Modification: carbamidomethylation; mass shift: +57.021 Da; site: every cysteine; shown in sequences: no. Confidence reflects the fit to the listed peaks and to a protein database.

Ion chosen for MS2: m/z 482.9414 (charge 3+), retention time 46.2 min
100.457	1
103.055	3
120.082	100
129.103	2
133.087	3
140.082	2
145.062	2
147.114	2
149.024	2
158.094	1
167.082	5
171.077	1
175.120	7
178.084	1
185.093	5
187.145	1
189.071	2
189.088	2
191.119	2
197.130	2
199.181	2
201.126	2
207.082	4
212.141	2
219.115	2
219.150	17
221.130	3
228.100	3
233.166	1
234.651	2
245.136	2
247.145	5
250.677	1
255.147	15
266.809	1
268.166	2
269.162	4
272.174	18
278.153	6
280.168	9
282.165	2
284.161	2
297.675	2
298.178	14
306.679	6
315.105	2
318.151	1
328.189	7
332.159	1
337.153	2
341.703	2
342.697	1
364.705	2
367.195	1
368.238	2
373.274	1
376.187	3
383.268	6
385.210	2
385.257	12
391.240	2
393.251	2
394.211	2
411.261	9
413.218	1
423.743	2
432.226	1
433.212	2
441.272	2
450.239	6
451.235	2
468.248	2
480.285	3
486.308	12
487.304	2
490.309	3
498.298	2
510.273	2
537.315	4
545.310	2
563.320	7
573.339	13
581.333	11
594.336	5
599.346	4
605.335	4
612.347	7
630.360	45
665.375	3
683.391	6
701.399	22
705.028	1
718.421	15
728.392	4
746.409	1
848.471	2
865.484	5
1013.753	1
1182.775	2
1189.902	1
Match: PSLISTFAGSTIPR (prob. 50%) / PSLISTFAGSTLPR (prob. 50%)
I/L variants: identical fragment masses.
Observed mass: 1445.802 Da
Peak labels (first sequence): F immonium 120.08, y6 630.36, y7 701.40, y2 272.17, y2-NH3 255.15, a7 718.42, b3 298.18, y5 573.34, y4 486.31, y3 385.26, b6-H2O 581.33, b4 411.26, b3-H2O 280.17, y6-H2O 612.35, y1 175.12, a4 383.27, y6-H2O(2+) 306.68, y7-H2O 683.39, b2 185.09, b2-H2O 167.08, b6 599.35, b7-H2O 728.39, b5-H2O 480.29, y8 848.47, y4-H2O(2+) 234.65, internal SL 201.13, b4-H2O 393.25, internal ST 189.09, internal FA-CO 191.12, y10-NH3(2+) 510.27, internal FA 219.12, internal GS 145.06, b5 498.30, b7 746.41, y1-NH3 158.09, internal ST-H2O 171.08

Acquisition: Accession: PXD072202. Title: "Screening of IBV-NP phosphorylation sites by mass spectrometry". Species in the dataset: Influenza B virus and Influenza B virus (B/Yamanashi/61/2008). The enzyme used for digestion was trypsin. Spectra from Q Exactive.